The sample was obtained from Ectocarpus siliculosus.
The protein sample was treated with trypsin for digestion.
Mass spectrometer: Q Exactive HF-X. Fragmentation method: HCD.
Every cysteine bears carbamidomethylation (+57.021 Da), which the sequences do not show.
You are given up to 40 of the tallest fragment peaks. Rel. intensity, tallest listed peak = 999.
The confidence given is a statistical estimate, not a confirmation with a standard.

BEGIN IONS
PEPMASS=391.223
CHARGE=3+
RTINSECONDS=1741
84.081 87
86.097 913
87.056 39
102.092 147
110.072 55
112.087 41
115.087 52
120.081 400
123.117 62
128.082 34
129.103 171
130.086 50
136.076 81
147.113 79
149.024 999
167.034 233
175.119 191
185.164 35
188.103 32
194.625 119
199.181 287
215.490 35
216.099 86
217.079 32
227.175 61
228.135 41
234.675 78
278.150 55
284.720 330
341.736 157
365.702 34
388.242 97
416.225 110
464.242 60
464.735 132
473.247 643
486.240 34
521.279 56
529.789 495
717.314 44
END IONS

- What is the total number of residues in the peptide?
  Peptide length = 10 residues.

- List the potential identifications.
  ILNTNIDGRR (prob. 99%)

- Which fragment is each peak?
  175.12 y1, 388.24 y3, 194.63 y3^2, 365.70 y6^2, 416.23 y7^2, 473.25 y8^2, 529.79 y9^2, 227.18 b2, 486.24 y4-NH3, 464.24 y8-H2O^2, 464.74 y8-NH3^2, 521.28 y9-NH3^2, 199.18 a2, 188.10 int(NT-CO), 216.10 int(NT), 228.14 int(LN), 86.10 immonium L/I, 87.06 immonium N, 112.09 immonium R-NH3

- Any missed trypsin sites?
  The chain stayed uncut after R9, which makes 1.

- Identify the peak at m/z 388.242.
  What appears at m/z 388.242 is y3, namely the last 3 residues (GRR), charge 1+.

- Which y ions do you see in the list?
  y1, y3, y6, y7, y8 and y9.

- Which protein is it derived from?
  40S ribosomal protein S18 (Esi_0174_0006, D8LGL2), residues 55 to 64.